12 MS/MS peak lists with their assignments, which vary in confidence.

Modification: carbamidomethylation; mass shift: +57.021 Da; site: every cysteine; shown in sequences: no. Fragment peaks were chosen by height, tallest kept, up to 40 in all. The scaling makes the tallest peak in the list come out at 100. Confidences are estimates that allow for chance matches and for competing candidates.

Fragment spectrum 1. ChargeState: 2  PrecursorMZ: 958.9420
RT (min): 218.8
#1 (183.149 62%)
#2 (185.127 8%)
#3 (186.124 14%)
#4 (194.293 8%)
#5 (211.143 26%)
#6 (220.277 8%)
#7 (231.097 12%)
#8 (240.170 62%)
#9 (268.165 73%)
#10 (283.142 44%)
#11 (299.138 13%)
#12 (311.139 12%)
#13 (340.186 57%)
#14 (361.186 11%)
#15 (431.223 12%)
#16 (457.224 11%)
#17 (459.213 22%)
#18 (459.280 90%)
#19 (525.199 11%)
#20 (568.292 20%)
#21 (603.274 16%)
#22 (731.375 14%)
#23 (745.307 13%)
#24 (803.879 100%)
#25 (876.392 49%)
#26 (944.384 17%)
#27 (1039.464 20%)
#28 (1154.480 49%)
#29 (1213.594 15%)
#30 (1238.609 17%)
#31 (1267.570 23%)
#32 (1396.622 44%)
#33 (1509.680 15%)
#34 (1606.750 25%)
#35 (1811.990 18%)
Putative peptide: FYPLEIDYGQ[Deamidated]DEEAVK [highly likely]
Chemical formula: C88H125N17O31; Backbone bonds with an ion: 7 of 15
Peak labels:
a2 283.14
b2 311.14
int(PLE) 340.19
y14²⁺ 803.88
y8 876.39
y9 1039.46
y10 1154.48
y11 1267.57
y12 1396.62
y13 1509.68
y14 1606.75

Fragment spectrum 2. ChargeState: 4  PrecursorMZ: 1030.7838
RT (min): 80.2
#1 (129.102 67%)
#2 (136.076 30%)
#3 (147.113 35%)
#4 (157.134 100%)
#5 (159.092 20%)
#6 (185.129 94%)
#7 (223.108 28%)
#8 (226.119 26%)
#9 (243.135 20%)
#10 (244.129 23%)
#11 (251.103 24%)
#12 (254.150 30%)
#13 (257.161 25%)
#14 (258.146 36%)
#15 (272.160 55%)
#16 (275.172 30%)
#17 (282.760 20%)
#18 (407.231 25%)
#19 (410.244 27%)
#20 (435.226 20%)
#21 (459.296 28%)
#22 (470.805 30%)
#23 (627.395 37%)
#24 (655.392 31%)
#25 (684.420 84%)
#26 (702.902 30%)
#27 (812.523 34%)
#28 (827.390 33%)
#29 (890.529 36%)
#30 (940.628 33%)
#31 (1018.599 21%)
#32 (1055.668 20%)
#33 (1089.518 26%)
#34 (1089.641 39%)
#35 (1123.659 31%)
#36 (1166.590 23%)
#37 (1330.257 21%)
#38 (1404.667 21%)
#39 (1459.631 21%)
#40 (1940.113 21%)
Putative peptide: LASYLDKVQALEEANNDLENKIQDWYDKKGPAAIQK via the M+1 peak [about even]
Peak labels:
y1-H2O 129.10
immonium Y 136.08
y1 147.11
a2 157.13
immonium W 159.09
b2 185.13
int(SY-CO) 223.11
int(GPA) 226.12
int(LE) 243.14
int(DK) 244.13
int(SY) 251.10
b3-H2O 254.15
y2-H2O 257.16
y2-NH3 258.15
b3 272.16
y2 275.17
a4 407.23
b4 435.23
y4 459.30
y9²⁺ 470.81
y6 627.40

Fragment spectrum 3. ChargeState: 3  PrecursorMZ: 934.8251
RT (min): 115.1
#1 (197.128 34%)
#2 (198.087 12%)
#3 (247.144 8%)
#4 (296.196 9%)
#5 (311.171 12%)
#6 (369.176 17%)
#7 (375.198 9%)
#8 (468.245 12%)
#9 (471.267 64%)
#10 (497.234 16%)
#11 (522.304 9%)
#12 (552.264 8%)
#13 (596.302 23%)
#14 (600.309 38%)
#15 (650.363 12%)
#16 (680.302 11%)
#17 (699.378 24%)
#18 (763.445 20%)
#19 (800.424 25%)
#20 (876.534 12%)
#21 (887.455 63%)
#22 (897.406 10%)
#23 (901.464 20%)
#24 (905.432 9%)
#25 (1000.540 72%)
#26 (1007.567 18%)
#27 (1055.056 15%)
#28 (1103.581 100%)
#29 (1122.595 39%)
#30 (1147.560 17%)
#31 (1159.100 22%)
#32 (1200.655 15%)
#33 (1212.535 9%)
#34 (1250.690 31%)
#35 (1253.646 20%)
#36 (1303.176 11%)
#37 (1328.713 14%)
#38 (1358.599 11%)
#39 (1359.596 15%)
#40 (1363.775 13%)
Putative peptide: VPVGDQPPDIEYQIKDMILQFISR via the M+1 peak [highly likely]
Chemical formula: C127H201N31O38S; Backbone bonds with an ion: 16 of 23
Peak labels:
b2 197.13
b3 296.20
int(PVGD) 369.18
b5 468.25
int(PVGDQ) 497.23
y4 522.30
int(PPDIE) 552.26
b6 596.30
y5 650.36
y6 763.45
y7 876.53
y23³⁺ 901.46
b9 905.43
y8 1007.57
y17²⁺ 1055.06
y18²⁺ 1103.58
y9 1122.60
b11 1147.56
y19-NH3²⁺ 1159.10
y10 1250.69
y21²⁺ 1253.65
y22²⁺ 1303.18
y11 1363.78

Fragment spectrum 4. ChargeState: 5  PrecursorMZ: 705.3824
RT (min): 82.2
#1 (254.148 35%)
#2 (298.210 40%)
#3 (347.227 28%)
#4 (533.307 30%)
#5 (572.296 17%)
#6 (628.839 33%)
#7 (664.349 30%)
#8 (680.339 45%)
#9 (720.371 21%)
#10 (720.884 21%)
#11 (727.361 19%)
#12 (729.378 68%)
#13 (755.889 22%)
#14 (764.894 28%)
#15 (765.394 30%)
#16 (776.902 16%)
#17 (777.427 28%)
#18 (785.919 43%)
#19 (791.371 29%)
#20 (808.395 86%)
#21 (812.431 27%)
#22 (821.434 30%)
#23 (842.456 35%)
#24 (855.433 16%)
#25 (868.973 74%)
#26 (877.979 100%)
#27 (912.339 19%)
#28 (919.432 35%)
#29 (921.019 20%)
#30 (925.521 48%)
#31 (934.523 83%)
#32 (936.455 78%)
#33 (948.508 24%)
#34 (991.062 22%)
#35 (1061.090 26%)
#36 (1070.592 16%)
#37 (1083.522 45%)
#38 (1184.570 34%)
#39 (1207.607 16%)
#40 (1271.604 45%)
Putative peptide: IIAPPERKYSVWIGGSILASLSTFQQM[Oxidation]WISK [highly likely]
Chemical formula: C164H256N40O44S; Backbone bonds with an ion: 12 of 30
Peak labels:
b3 298.21
y3 347.23
y4 533.31
y5 680.34
y12-H2O²⁺ 727.36
y6-NH3 791.37
y6 808.40
b16-H2O²⁺ 868.97
b16²⁺ 877.98
y7-NH3 919.43
b17-H2O²⁺ 925.52
b17²⁺ 934.52
y7 936.46
b26³⁺ 948.51
b18²⁺ 991.06
b20-H2O²⁺ 1061.09
y8 1083.52
y9 1184.57
y10-CH4SO 1207.61
y10 1271.60

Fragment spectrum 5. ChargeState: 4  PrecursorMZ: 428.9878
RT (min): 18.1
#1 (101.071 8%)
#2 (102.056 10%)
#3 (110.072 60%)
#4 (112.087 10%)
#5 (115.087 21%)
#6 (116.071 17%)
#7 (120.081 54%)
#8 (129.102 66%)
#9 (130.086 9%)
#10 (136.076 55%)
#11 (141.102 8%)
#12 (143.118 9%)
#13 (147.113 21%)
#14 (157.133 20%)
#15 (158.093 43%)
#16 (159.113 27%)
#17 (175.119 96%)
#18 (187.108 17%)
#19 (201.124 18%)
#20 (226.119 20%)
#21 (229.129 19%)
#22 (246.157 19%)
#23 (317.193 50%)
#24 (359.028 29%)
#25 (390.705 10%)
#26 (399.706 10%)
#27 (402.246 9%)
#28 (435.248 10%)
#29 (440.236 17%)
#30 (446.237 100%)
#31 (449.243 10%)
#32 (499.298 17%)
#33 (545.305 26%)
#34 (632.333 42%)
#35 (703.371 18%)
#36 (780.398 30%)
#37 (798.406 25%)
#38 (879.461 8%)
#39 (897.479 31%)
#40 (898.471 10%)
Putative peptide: KGIHSSSTVLASVEAAR [almost certain]
Chemical formula: C72H125N23O25; Backbone bonds with an ion: 9 of 16
Peak labels:
immonium E 102.06
immonium H 110.07
immonium R-NH3 112.09
b3-H2O²⁺ 141.10
y1-NH3 158.09
int(SV-CO) 159.11
y1 175.12
int(SV) 187.11
int(TV) 201.12
y2-NH3 229.13
y2 246.16
y3 317.19
b8-H2O²⁺ 390.71
b8²⁺ 399.71
b9-H2O²⁺ 440.24
y4 446.24
b9²⁺ 449.24
y5 545.31
y6 632.33
y7 703.37
b8-H2O 780.40
b8 798.41
b9-H2O 879.46
b9 897.48

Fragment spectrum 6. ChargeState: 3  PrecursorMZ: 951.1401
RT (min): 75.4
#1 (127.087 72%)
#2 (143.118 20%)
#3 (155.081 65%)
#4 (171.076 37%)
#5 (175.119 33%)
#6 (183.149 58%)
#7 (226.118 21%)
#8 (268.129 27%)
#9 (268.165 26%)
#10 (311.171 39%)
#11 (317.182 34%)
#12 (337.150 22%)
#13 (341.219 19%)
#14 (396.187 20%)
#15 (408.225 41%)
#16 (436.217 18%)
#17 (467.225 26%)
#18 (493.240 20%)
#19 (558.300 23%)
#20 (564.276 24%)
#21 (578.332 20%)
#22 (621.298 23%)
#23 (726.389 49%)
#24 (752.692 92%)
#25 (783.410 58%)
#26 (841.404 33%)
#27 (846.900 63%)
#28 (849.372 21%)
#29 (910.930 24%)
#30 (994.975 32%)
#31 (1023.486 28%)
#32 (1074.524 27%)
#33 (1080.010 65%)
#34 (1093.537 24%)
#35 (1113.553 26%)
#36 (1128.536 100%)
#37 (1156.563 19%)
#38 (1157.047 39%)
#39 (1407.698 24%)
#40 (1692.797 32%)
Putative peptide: GLTGPIGPPGPAGAN[Deamidated]GEKGEVGPPGPAGSAGAR [about even] or VQELHPESGEEAVTLVEDMQRELGR [less likely]
More than one sequence is compatible with the scan.
Peak labels, taking the likeliest candidate:
a2 143.12
y1 175.12
int(GPA) 226.12
int(GPI) 268.17
b4-H2O 311.17
b5-H2O 408.23
int(PGPAGS) 467.23
b7-H2O 578.33
b25-H2O²⁺ 1074.52
y25²⁺ 1080.01
y26²⁺ 1128.54
y27²⁺ 1157.05

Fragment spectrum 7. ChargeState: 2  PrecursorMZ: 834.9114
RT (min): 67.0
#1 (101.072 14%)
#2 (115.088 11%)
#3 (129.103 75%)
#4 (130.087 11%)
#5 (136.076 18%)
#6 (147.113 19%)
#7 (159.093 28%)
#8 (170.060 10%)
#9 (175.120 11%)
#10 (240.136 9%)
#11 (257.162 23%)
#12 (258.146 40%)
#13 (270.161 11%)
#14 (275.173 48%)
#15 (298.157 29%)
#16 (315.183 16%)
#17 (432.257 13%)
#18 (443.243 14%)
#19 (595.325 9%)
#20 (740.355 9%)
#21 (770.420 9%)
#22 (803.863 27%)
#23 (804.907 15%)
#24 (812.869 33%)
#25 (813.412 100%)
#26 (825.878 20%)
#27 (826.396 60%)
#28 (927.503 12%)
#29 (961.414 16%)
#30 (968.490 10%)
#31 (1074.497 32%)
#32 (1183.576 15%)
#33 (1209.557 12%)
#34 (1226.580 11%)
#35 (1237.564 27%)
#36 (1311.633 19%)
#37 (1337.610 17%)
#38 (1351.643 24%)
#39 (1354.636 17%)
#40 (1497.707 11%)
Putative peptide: KWQEEMELYR[Deamidated]QK [highly likely]
Chemical formula: C74H113N19O23S; Backbone bonds with an ion: 8 of 11
Peak labels:
immonium Q 101.07
y1-H2O 129.10
y1-NH3 130.09
immonium Y 136.08
y1 147.11
immonium W 159.09
y2-H2O 257.16
y2-NH3 258.15
y2 275.17
b2-NH3 298.16
b2 315.18
y3 432.26
b3 443.24
y4 595.33
p-NH3²⁺ 826.40
b7 961.41
y7 968.49
b8 1074.50
y9-NH3 1209.56
y9 1226.58
b9 1237.56
y10-NH3 1337.61
y10 1354.64

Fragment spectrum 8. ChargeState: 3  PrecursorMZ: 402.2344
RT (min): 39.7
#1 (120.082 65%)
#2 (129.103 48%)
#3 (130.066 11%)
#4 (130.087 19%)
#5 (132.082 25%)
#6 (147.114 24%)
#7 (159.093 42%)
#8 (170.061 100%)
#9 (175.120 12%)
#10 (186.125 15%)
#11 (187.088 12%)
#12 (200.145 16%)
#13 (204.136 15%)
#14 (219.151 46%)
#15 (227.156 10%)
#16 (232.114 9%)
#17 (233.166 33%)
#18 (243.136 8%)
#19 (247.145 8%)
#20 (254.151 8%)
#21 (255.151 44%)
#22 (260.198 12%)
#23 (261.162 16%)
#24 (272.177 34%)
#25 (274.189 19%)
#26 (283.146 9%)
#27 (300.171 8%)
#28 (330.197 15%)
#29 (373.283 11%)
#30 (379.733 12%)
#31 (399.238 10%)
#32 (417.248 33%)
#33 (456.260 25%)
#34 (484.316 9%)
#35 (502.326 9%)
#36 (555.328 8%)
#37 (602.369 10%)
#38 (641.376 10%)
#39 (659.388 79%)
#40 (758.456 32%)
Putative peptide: WIFVGGKGGVGK [almost certain]
Chemical formula: C58H89N15O13; Backbone bonds with an ion: 7 of 11
Peak labels:
immonium F 120.08
y1-H2O 129.10
y1-NH3 130.09
y1 147.11
immonium W 159.09
y2-H2O 186.13
y2 204.14
int(FV-CO) 219.15
int(IF-CO) 233.17
int(FV) 247.15
int(IF) 261.16
a2 272.18
b2 300.17
y8²⁺ 330.20
y9²⁺ 379.73
y5 417.25
y7 602.37
y8 659.39
y9 758.46

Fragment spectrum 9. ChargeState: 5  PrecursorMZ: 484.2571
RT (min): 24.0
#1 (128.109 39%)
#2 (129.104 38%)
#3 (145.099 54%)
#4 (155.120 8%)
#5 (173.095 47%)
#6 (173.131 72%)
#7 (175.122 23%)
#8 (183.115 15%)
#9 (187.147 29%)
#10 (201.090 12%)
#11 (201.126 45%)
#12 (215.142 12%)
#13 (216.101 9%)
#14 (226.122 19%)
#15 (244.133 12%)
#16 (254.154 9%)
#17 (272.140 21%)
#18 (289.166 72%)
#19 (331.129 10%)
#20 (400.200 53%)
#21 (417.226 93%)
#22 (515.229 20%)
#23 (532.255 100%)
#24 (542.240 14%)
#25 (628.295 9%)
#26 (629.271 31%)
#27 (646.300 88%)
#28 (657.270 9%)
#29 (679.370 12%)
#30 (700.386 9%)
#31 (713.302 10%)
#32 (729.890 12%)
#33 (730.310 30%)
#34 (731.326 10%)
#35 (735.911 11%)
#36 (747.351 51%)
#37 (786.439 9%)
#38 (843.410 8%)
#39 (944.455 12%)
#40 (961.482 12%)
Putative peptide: VTAEDKGTGNKNKITITNDQNR [highly likely]
Chemical formula: C98H169N33O38; Backbone bonds with an ion: 8 of 21
Peak labels:
int(TA-CO) 145.10
int(TA) 173.10
a2 173.13
y1 175.12
b2-H2O 183.12
int(IT-CO) 187.15
int(AE) 201.09
b2 201.13
int(IT) 215.14
int(TN) 216.10
int(DK) 244.13
b3-H2O 254.15
y2-NH3 272.14
y2 289.17
int(TND) 331.13
y3-NH3 400.20
y3 417.23
y4-NH3 515.23
y4 532.26
y5-H2O 628.30
y5-NH3 629.27
y5 646.30
y6 747.35
y7-NH3 843.41
y8-NH3 944.46
y8 961.48

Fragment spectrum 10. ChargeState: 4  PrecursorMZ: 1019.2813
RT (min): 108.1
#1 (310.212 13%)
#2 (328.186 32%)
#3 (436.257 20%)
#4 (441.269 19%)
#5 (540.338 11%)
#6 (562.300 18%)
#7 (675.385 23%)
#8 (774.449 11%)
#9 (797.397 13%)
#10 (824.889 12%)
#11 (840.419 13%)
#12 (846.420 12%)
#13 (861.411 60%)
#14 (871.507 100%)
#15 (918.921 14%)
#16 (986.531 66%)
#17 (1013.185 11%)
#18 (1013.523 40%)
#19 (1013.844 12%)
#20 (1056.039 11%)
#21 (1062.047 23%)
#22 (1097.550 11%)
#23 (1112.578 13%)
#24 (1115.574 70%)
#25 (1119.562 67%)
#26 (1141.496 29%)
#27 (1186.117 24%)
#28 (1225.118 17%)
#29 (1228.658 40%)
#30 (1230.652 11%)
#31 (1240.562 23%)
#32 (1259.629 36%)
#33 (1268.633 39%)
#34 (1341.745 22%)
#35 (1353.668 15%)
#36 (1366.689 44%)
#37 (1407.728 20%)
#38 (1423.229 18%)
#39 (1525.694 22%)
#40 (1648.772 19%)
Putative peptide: DIVLVAYSALGSHREEPWVDPNSPVLLEDPVLCALAK via the M+1 peak [highly likely]
Chemical formula: C184H290N46O56S; Backbone bonds with an ion: 14 of 36
Peak labels:
int(PVL) 310.21
b3 328.19
y8²⁺ 436.26
b4 441.27
b5 540.34
y5 562.30
y6 675.39
y8 871.51
y9 986.53
b19²⁺ 1062.05
y10 1115.57
b20²⁺ 1119.56
b22²⁺ 1225.12
y11 1228.66
b23-H2O²⁺ 1259.63
b23²⁺ 1268.63
y12 1341.75
b25²⁺ 1366.69
b26²⁺ 1423.23

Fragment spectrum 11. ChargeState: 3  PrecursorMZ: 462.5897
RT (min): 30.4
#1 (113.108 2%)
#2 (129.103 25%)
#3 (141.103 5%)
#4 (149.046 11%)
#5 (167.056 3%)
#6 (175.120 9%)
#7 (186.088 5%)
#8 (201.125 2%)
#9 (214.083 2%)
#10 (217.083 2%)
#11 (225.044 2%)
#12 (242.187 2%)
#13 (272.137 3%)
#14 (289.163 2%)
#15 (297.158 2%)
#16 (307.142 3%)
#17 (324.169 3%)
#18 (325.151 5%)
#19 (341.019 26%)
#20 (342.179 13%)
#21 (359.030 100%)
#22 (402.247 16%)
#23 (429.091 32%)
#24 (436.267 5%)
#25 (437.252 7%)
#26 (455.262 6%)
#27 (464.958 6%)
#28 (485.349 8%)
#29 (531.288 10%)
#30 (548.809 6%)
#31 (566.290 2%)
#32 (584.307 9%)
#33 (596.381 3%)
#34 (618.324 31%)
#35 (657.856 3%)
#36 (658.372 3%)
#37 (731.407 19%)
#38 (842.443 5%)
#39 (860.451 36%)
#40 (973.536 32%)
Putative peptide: [Acetyl]-EIKIEISELNR [highly likely]
Chemical formula: C60H104N16O21; Backbone bonds with an ion: 8 of 10
Peak labels:
y1 175.12
y2-NH3 272.14
y2 289.16
y3 402.25
y4 531.29
y5 618.32
y6 731.41
y7-H2O 842.44
y7 860.45
y8 973.54

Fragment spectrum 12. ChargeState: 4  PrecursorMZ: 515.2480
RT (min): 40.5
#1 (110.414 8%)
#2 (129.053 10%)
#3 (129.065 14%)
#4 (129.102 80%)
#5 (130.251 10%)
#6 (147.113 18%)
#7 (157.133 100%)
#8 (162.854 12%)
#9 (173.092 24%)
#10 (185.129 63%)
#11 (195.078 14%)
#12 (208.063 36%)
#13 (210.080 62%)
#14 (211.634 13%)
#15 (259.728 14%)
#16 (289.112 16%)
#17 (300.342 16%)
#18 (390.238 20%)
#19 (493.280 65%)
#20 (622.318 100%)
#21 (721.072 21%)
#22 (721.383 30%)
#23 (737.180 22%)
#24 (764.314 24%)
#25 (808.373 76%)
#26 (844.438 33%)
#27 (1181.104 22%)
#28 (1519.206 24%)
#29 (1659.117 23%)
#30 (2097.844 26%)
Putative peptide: LAEQAERYDEMVESMKK via the M+1 peak [highly likely]
Chemical formula: C86H141N23O31S2; Backbone bonds with an ion: 6 of 16
Peak labels:
y1-H2O 129.10
y1 147.11
a2 157.13
b2 185.13
y4 493.28
y5 622.32
y6 721.38
y13²⁺ 808.37

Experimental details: Source species: Homo sapiens. Proteins were digested with trypsin. MS2 fragmentation method: HCD.